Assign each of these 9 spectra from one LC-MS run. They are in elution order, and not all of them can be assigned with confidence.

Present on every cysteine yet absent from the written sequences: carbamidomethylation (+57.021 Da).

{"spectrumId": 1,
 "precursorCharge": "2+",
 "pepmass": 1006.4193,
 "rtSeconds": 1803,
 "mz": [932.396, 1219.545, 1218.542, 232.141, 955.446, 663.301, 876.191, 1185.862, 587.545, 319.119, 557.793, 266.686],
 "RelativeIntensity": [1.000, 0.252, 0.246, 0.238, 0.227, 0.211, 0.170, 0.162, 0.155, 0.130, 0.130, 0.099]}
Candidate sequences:
#1 TSCVETDGQTPGDSQTDGR isolated at M+1 (confidence 60%)
Peaks accounted for:
y2	232.14
y6	663.30
y9	932.40
y12	1218.54
y12 13C	1219.55

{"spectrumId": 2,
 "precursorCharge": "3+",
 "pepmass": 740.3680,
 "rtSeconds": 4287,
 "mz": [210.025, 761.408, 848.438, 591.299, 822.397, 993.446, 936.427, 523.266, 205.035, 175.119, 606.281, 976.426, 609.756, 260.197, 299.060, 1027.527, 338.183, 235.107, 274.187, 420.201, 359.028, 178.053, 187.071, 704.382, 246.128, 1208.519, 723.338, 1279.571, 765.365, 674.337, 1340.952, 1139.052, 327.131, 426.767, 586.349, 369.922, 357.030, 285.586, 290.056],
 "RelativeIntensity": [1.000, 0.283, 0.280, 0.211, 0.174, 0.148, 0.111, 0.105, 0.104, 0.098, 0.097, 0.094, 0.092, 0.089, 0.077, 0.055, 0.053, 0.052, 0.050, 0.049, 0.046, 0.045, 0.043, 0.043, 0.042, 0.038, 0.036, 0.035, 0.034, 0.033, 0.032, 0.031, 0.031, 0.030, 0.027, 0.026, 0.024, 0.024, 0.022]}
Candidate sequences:
#1 IGPDGSVLTVANTGNGNQGQYR isolated at M+1 (confidence 90%)
Calculated mass: 2217.0774 Da
Bond coverage: 9 of 21
Source protein: Basement membrane-specific heparan sulfate proteoglycan core protein (LOC106592278, A0ABM3CJF6)
Position in protein: 70-91
Organism: Salmo salar
Order not shown by the fragments: I1-V10, N12-T13, N17-Q18, G19-Q20
Peaks accounted for:
y1	175.12
internal-GPDG	327.13
y2	338.18
y4	523.27
y6	765.37
y7	822.40
y8	936.43
y9-NH3	976.43
y9	993.45
y11	1208.52
y12	1279.57

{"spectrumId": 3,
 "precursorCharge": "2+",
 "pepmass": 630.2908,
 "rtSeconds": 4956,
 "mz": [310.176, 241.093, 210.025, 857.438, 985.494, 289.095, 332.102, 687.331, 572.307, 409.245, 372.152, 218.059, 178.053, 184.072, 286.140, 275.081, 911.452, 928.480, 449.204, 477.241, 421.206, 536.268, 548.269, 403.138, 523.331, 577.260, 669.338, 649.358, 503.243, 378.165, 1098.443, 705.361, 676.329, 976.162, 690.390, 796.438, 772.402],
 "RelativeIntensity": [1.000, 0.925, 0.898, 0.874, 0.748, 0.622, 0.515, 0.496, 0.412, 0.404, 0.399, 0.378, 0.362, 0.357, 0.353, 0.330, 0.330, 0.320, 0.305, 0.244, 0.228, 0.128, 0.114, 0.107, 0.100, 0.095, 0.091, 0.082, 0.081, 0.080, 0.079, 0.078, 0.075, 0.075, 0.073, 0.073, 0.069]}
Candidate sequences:
#1 [Carbamyl]-ACGAGLDYVYK (confidence 90%)
Calculated mass: 1258.5652 Da
Precursor error: +1.4 ppm
Bond coverage: 7 of 10
Order not shown by the fragments: A1-C2, G5-L6, Y10-K11
Peaks accounted for:
internal-CG	218.06
b2	275.08
internal-GLD	286.14
internal-CGA	289.10
y2	310.18
b3	332.10
internal-DYV	378.17
b4	403.14
y3	409.25
internal-GLDY	449.20
y4	572.31
y5	687.33
y7	857.44
y8-NH3	911.45
y8	928.48
y9	985.49

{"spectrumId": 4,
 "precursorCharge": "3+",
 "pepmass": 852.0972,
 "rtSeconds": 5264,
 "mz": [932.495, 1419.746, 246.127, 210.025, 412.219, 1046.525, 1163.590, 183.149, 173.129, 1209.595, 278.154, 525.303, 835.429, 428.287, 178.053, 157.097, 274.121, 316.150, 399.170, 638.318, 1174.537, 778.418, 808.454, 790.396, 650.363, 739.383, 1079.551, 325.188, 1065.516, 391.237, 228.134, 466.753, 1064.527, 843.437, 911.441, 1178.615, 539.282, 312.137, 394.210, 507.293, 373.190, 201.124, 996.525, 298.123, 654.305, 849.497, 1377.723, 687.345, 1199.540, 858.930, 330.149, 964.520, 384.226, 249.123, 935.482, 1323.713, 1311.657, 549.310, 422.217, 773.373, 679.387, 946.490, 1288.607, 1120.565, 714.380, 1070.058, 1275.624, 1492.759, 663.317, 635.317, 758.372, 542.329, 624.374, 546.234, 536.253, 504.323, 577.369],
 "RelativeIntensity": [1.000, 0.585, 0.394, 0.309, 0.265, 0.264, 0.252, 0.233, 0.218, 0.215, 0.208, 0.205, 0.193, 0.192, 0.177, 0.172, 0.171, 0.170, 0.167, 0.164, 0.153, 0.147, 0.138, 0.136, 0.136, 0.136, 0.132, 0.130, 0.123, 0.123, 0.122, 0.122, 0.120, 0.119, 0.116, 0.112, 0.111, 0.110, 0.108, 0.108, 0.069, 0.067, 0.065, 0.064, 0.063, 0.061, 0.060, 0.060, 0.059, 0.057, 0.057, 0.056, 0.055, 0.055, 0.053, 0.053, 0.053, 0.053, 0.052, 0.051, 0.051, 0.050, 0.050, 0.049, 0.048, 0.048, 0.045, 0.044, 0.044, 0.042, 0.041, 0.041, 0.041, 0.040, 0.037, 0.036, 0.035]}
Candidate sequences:
#1 SPMTFVQTDKPIYNPGQTVQFR (confidence 90%)
Calculated mass: 2553.2686 Da
Precursor error: +0.5 ppm
Bond coverage: 9 of 21
Source protein: Alpha-2-macroglobulin isoform X1 (LOC106612536, A0ABM3FAW8)
Position in protein: 124-145
Organism: Salmo salar
Cleavage: one end was not made by the enzyme
Order not shown by the fragments: S1-V6, Q7-K10, P11-I12, V19-R22
Peaks accounted for:
a2	157.10
b3-H2O	298.12
internal-PMT-H2O	312.14
internal-PMT	330.15
b4-H2O	399.17
y8 2+	466.75
b5-H2O	546.23
y4	549.31
y5	650.36
b6	663.32
b7-H2O	773.37
y6	778.42
y7	835.43
y8	932.50
y16 2+	946.49
y9	1046.53
y10	1209.60
y12	1419.75

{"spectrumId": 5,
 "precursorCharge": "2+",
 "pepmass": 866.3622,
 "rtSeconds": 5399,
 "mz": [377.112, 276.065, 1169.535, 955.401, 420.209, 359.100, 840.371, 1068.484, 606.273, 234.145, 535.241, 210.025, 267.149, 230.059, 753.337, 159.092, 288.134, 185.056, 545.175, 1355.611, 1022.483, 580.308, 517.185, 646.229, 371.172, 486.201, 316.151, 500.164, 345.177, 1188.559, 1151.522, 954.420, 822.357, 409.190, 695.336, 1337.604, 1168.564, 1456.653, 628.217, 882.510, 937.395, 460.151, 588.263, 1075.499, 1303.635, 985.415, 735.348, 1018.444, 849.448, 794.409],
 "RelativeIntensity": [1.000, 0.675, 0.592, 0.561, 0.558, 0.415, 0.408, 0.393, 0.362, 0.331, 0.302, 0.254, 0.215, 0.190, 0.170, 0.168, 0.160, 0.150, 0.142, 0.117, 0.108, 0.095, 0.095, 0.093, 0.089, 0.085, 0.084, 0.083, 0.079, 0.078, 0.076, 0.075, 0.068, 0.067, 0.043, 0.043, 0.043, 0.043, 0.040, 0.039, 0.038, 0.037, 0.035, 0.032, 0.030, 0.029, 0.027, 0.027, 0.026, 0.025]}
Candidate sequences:
#1 CDTWTIN[Deamidated]SFADGESK (confidence 99%)
Calculated mass: 1730.7094 Da
Precursor error: +0.3 ppm
Bond coverage: 11 of 14
Order not shown by the fragments: C1-D2, G12-E13, S14-K15
Peaks accounted for:
Imm-W	159.09
y2	234.15
b2	276.07
internal-TW	288.13
internal-IN[Deamidated]S	316.15
y3-H2O	345.18
b3-H2O	359.10
b3	377.11
y4	420.21
y5	535.24
y6-H2O	588.26
y6	606.27
b5-H2O	646.23
y7	753.34
y8-H2O	822.36
y8	840.37
y9-H2O	937.40
y9	955.40
y10	1068.48
y11-H2O	1151.52
y11	1169.54
y12-H2O	1337.60
y12	1355.61
y13	1456.65

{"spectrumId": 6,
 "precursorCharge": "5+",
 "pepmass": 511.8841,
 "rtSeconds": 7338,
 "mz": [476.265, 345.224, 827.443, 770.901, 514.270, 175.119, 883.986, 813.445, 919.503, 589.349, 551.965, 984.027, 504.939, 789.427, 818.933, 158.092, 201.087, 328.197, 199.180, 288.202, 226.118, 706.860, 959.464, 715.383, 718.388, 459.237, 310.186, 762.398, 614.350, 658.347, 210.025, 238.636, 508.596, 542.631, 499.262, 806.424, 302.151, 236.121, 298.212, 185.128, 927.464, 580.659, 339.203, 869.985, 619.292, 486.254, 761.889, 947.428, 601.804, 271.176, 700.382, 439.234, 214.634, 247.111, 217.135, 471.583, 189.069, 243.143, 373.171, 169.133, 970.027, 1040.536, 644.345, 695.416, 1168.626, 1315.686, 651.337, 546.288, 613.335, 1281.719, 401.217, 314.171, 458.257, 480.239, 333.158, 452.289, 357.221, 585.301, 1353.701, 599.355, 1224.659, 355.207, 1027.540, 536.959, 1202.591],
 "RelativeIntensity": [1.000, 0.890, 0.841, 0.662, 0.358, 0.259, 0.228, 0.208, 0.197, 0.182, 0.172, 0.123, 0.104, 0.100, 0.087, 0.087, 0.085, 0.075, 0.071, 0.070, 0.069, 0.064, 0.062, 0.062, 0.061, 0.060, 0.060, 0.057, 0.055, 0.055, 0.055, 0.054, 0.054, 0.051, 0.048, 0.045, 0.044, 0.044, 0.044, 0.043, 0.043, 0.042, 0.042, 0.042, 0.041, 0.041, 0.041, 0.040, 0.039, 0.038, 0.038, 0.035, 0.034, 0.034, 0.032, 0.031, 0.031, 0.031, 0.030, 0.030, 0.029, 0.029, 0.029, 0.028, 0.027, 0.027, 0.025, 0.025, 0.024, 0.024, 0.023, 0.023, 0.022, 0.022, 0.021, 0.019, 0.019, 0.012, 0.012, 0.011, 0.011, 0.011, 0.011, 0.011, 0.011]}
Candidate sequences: not identified

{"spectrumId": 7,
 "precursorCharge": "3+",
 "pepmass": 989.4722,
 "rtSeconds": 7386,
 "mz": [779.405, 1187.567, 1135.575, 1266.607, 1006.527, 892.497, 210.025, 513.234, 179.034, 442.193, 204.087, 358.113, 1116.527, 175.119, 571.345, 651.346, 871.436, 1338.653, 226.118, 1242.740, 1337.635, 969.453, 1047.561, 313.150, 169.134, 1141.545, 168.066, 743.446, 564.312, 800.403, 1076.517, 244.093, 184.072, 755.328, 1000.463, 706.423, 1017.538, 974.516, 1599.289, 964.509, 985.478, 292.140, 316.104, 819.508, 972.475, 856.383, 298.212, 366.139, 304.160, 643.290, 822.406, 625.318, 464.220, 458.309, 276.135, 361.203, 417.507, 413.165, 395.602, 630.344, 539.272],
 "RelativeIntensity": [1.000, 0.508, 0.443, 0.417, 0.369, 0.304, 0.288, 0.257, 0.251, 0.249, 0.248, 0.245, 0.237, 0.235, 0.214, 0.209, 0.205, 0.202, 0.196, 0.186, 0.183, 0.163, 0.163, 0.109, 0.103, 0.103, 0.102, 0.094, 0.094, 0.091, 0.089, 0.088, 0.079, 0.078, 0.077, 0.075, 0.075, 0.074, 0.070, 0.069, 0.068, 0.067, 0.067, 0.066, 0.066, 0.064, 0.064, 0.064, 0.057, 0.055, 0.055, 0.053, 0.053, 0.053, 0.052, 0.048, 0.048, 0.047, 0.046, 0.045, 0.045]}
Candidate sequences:
#1 MGQPGHFTLFAPTNEAMENLGASFLER isolated at M+1 (confidence 95%)
Calculated mass: 2964.3898 Da
Bond coverage: 15 of 26
Source protein: Periostin isoform X1 (postna, A0ABM3CHZ7)
Position in protein: 263-289
Organism: Salmo salar
Order not shown by the fragments: M1-F7, P12-E15, G21-A22, F24-L25
Peaks accounted for:
y1	175.12
internal-QP	226.12
internal-NE	244.09
internal-PGH	292.14
y2	304.16
internal-PTN	313.15
internal-PTNE	442.19
y4	564.31
y5	651.35
b7	755.33
y7	779.41
b8	856.38
y8	892.50
b9	969.45
y9	1006.53
b10	1116.53
y10	1135.58
b11	1187.57
y11	1266.61
y12	1337.64

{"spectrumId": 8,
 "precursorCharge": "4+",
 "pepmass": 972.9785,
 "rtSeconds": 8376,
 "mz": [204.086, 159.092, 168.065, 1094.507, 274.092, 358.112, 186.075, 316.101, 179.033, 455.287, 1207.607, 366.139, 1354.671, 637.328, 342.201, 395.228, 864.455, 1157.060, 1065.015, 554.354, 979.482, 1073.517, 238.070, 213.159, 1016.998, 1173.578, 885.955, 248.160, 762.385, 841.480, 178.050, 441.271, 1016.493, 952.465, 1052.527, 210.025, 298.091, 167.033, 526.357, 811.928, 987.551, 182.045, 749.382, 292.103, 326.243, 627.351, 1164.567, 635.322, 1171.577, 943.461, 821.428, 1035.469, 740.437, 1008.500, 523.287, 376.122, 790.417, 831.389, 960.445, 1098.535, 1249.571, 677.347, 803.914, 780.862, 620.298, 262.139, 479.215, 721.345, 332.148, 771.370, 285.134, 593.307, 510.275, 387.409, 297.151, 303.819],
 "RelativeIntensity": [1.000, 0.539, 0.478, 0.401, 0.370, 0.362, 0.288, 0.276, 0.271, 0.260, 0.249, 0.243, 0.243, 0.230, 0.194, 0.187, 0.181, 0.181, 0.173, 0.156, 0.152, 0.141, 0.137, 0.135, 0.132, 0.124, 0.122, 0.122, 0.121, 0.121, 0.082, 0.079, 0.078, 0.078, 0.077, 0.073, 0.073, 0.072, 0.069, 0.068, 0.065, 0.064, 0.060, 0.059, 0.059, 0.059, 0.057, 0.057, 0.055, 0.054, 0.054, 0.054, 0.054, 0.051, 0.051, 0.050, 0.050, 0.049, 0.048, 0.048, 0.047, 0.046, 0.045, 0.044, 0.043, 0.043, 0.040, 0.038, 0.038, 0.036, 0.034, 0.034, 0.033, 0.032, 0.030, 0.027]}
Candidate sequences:
#1 QKNVNKEFHMLATVFDENLSWFLDDNINQFTK isolated at M+3 (confidence 70%)
#2 QKNVN[Deamidated]KEFHMLATVFDENLSWFLDDNINQFTK isolated at M+2 (confidence 10%)
#3 QKN[Deamidated]VNKEFHMLATVFDENLSWFLDDNINQFTK isolated at M+2 (confidence 10%)
Source protein: ferroxidase (cp, A0A1S3KL83)
Position in protein: 625-656
Organism: Salmo salar
Peaks accounted for (first sequence):
Imm-W	159.09
y2	248.16
y3	395.23
y4	523.29
y5-NH3	620.30
y5	637.33
b13-H2O 2+	762.39
b14-H2O 2+	811.93
y7	864.46
b15-NH3 2+	885.96
b16-NH3 2+	943.46
y8	979.48
b17 2+	1016.49
b17 2+ 13C	1017.00
b18-NH3 2+	1065.02
b18 2+	1073.52
y9	1094.51
b29 3+	1164.57
b20 2+	1173.58
y11	1354.67

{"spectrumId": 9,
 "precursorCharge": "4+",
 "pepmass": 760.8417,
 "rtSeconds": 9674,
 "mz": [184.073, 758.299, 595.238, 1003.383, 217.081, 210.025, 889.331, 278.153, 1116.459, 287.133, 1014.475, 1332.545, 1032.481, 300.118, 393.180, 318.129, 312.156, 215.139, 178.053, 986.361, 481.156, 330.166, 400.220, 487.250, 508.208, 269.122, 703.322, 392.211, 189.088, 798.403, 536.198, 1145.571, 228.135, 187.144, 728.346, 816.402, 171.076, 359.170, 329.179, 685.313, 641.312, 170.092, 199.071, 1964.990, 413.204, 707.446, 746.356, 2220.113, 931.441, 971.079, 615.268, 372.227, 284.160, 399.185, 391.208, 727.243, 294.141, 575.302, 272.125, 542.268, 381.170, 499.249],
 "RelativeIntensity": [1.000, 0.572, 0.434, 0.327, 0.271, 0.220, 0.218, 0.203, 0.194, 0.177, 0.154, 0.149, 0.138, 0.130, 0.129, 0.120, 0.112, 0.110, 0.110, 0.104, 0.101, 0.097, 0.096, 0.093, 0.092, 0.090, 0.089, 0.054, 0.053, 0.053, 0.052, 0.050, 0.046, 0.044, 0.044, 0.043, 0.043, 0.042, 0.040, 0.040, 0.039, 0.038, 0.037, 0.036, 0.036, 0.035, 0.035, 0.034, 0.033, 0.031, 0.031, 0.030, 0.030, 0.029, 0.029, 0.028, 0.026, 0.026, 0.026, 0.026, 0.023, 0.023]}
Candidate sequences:
#1 ASQLSSELDTLITDTMSELNMYSDDMK isolated at M+2 (confidence 99%)
Calculated mass: 3037.3454 Da
Bond coverage: 17 of 26
Source protein: Apolipoprotein Ea (apoea, A0A1S3M355)
Position in protein: 58-84
Organism: Salmo salar
Order not shown by the fragments: A1-Q3, S6-E7, I12-M16, S17-E18, M26-K27
Peaks accounted for:
internal-TL-CO	187.14
internal-SE-CO	189.09
internal-SE-H2O	199.07
internal-TL	215.14
internal-SE	217.08
internal-LN	228.14
b3-H2O	269.12
y2	278.15
b3	287.13
internal-TDT-H2O	300.12
internal-SEL-H2O	312.16
internal-TDT	318.13
internal-SQL	329.18
internal-SEL	330.17
y3	393.18
b4	400.22
internal-YSDD	481.16
b5	487.25
y4	508.21
y5	595.24
b7-H2O	685.31
b7	703.32
y6	758.30
b8-H2O	798.40
b8	816.40
y7	889.33
b9	931.44
y8-NH3	986.36
y8	1003.38
b10-H2O	1014.48
b10	1032.48
y9	1116.46
b11	1145.57
y11	1332.55

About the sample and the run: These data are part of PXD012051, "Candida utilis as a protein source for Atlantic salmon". The sample material stems from Salmo salar. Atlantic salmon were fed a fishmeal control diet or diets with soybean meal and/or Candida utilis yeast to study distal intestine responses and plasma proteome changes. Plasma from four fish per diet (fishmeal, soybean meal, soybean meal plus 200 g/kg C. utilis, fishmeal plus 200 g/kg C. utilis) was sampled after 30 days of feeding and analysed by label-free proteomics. The sample: material: blood plasma. Protease for the digest: trypsin. Note that the instrument was Q Exactive.